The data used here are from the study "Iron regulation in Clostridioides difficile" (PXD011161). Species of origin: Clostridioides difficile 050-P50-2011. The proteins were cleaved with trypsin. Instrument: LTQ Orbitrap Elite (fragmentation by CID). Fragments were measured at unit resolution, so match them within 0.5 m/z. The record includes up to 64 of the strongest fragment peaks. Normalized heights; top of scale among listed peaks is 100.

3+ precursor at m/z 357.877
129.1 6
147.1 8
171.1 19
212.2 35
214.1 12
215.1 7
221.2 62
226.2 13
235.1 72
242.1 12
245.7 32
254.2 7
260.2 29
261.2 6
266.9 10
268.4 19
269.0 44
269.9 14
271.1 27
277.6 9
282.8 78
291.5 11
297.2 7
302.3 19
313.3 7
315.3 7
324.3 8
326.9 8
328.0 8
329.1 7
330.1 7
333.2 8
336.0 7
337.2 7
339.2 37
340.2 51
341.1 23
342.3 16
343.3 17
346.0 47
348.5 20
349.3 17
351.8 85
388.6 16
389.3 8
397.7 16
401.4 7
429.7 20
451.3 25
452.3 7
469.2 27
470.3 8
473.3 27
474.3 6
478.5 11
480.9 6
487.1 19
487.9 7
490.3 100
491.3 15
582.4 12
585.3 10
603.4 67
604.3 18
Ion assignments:
* 147.1 = y1 +K
* 260.2 = y2 +I
* 389.3 = y3 +E
* 490.3 = y4 +T
* 245.7 = y4 2+
* 603.4 = y5 +I
* 302.3 = y5 2+
* 401.4 = y7 2+ +PT
* 271.1 = b2 +RN
* 469.2 = b4 +PT
* 235.1 = b4 2+
* 582.4 = b5 +I
* 254.2 = b2-NH3
* 333.2 = b6-H2O 2+
* 340.2 = a3
* 351.8 = precursor-H2O 3+
* 470.3 = b4 iso1
* 491.3 = y4 iso1
* 604.3 = y5 iso1
Rank 1: RNPTITEIK (prob. 0.99)
Modified residues: none
Backbone bonds with an ion: 6 of 8
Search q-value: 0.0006
Precursor neutral mass: 1070.609 Da
Stretches of unproven order: R1-N2, P3-T4